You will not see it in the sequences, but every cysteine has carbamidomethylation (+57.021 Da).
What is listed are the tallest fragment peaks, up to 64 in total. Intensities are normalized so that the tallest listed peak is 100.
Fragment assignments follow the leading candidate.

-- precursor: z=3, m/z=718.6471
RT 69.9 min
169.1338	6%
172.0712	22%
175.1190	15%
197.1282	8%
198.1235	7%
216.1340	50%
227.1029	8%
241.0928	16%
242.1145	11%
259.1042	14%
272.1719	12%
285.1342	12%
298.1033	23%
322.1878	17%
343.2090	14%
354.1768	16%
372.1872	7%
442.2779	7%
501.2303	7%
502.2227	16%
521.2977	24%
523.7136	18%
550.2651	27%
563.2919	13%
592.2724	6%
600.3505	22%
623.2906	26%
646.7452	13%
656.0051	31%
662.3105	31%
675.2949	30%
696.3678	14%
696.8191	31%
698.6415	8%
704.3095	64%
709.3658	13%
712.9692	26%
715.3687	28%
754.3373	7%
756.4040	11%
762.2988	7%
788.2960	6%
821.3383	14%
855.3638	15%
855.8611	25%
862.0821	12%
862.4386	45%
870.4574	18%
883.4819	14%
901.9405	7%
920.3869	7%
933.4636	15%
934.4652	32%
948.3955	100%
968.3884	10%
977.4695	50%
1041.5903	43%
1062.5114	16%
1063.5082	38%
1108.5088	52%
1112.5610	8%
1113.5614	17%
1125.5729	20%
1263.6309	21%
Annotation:
  175.12 y1 +R
  272.17 y2 +P
  343.21 y3 +A
  442.28 y4 +V
  600.35 y6 +SA
  715.37 y7 +D
  862.44 y8 +F
  977.47 y9 +D
  1108.51 y10 +M
  623.29 y11^2 +H
  696.82 y12^2 +F
  754.34 y13^2 +D
  855.36 y15^2 +SD
  948.40 y17^2 +GE
  675.29 y18^3 +K
  762.30 b7
  523.71 b9^2 +FH
  646.75 b11^2 +MD
  242.11 b2-NH3
  712.97 prec-NH3^3
  855.86 y15^2 13C
Best hit: (+43.01)-SKGESDDFHMDFDSAVAPR, very high
Modifications: carbamylation on the N-terminus
Elemental formula: C90H132N26O34S
Calculated mass: 2152.9120 Da
Precursor mass error: +3.5 ppm
Protein match: DNA topoisomerase 2-alpha (TOP2A, P11388)
Species: Homo sapiens
Precursor neutral mass: 2152.919 Da

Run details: The sample was taken from Homo sapiens. Sample details: strain: U2OS; treatment: untreated; time: 0 h; extract: His10-SUMO-2 conjugate purification (denaturing). The proteins were cleaved with trypsin. Fragmentation | HCD.